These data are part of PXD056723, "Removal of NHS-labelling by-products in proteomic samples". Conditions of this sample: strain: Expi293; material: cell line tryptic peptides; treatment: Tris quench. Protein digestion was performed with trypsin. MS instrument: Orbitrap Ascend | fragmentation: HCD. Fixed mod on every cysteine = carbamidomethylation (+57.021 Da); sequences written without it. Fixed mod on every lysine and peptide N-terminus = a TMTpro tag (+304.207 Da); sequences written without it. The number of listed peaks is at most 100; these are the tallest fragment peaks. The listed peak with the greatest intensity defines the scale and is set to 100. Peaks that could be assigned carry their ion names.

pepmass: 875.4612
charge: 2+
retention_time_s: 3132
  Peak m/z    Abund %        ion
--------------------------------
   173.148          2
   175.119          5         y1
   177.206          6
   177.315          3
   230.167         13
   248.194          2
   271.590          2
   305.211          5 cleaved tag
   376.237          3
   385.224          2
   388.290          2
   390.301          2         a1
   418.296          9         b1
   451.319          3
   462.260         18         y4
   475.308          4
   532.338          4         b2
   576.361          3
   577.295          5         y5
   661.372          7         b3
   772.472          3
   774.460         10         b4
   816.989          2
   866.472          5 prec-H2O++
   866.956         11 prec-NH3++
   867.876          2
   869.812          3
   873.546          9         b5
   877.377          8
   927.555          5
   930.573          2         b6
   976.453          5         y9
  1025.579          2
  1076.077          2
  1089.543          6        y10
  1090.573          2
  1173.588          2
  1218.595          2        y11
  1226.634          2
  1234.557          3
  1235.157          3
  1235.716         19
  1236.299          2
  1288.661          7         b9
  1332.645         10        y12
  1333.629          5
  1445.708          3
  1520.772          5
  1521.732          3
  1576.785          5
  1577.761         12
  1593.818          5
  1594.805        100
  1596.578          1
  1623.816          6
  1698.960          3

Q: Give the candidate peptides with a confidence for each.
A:
#1 LNEIVGNEDTVSR: 99%

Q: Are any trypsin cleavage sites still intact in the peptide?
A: No, none.

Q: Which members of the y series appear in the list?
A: y1, y4, y5, y9, y10, y11 and y12.